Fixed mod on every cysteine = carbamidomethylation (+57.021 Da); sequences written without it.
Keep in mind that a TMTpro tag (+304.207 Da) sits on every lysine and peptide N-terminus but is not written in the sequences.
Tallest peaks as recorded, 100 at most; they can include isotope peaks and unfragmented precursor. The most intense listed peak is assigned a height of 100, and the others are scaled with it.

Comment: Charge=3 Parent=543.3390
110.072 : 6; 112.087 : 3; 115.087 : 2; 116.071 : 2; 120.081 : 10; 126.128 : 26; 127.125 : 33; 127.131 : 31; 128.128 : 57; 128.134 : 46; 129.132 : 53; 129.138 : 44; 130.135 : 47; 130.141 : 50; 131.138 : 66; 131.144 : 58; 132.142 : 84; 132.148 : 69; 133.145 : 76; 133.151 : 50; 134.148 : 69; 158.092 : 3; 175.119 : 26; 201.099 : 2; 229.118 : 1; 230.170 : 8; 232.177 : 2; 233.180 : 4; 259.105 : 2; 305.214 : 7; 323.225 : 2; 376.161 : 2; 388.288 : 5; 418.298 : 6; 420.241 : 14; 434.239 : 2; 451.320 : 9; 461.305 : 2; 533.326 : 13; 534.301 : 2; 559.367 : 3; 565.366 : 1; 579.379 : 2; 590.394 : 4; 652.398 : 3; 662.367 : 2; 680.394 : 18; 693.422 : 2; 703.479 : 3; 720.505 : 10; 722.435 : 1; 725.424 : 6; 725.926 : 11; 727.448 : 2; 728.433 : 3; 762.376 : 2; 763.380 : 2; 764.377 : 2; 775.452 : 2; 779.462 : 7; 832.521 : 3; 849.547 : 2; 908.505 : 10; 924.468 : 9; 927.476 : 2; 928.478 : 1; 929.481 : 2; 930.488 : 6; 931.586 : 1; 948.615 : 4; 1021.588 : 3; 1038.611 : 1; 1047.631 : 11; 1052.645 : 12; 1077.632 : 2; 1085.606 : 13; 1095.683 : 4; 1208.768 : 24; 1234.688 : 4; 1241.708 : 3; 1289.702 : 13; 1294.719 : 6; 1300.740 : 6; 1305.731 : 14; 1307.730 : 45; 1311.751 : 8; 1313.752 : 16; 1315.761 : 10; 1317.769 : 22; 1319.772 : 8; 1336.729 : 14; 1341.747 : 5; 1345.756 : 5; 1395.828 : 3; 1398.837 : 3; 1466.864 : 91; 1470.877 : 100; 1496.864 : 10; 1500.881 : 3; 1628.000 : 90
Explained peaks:
Imm-R-NH3 112.087
Imm-F 120.081
reporter ion 126.128
reporter ion 127.125
reporter ion 127.131
reporter ion 128.128
reporter ion 128.134
reporter ion 129.132
reporter ion 129.138
reporter ion 130.135
reporter ion 130.141
reporter ion 131.138
reporter ion 131.144
reporter ion 132.142
reporter ion 132.148
reporter ion 133.145
reporter ion 133.151
reporter ion 134.148
y1-NH3 158.092
y1 175.119
cleaved tag 305.214
b1 420.241
b2 533.326
y2-NH3 590.394
a3 652.398
b3 680.394
y3-NH3 703.479
y3 720.505
b7^2 727.448
b4 779.462
y4-NH3 832.521
y4 849.547
b5 908.505
y5-NH3 931.586
y5 948.615
b6 1021.588
y6 1095.683
y7 1208.768
prec 1628.000
Candidates, best first:
1) DLFVELKR - 99%
Formula: C63[13C]14H128N14[15N]4O19; Calculated mass: 1626.9954 Da; Precursor error: -0.2 ppm; Matched intensity: 68%; Bonds covered: 7 of 7; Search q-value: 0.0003; Protein: Glypican-4 (GPC4, A0A9F2RBX5); Protein positions: 129-136; Protein's organism: Python bivittatus; Residues whose order the peaks leave open: none

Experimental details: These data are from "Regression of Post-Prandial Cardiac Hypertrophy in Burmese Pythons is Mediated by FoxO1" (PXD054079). The sample was prepared from Python bivittatus. Recorded for this sample: material: heart ventricle tissue; mixed: pooled feeding timepoints (TMT multiplex). The proteins were cleaved with trypsin. Measured on Q Exactive HF-X. Processing: isotope clusters collapsed and converted to charge 1; other peaks left as measured.